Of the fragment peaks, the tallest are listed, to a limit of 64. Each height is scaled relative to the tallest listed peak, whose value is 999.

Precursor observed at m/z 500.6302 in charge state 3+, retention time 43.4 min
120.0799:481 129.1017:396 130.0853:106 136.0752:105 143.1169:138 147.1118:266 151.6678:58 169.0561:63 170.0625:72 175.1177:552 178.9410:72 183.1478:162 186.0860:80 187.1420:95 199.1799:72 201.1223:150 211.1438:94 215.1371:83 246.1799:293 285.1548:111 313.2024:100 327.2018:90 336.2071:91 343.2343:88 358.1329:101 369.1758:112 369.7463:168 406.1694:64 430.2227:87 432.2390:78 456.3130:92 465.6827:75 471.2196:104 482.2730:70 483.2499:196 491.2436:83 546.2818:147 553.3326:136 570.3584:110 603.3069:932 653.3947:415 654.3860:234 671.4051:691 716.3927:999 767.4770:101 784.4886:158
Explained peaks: y1 +K 147.11 | y2 +V 246.18 | y4 +AD 432.24 | y5 +N 546.28 | y6 +G 603.31 | y7 +L 716.39 | b3 +KLT 343.23 | b4 +I 456.31 | b5 +N 570.36 | b6 +T 671.41 | b6^2 336.21 | b7 +L 784.49 | y1-18 129.10 | y1-17 130.09 | b5-17 553.33 | b6-18 653.39 | b6-17 654.39 | b6-18^2 327.20 | internal NA 186.09 | internal LT-28 187.14 | internal LT 215.14 | internal LGN 285.15 | internal GNAD 358.13
Candidate: KLTINTLLGNADVK, 99%
Monoisotopic mass: 1498.8719 Da | Precursor error: -2.1 ppm | Explained intensity: 65% | Bonds covered: 10 of 13 | Source protein: Cullin-3 (cul-3, Q17391) | Protein positions: 551-564 | Residues the ladder does not order: K1-T3, A11-D12

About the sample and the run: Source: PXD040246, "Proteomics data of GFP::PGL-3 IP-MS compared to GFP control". The sample originates from Caenorhabditis elegans. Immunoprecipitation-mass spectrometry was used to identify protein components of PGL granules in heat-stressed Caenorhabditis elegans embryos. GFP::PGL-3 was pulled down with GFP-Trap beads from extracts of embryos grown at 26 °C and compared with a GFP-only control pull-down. Sample conditions: material: embryos; treatment: heat stress (26 °C); extract: GFP-Trap immunoprecipitation. Digest: trypsin. Recorded with HCD fragmentation (instrument: Orbitrap Exploris 480).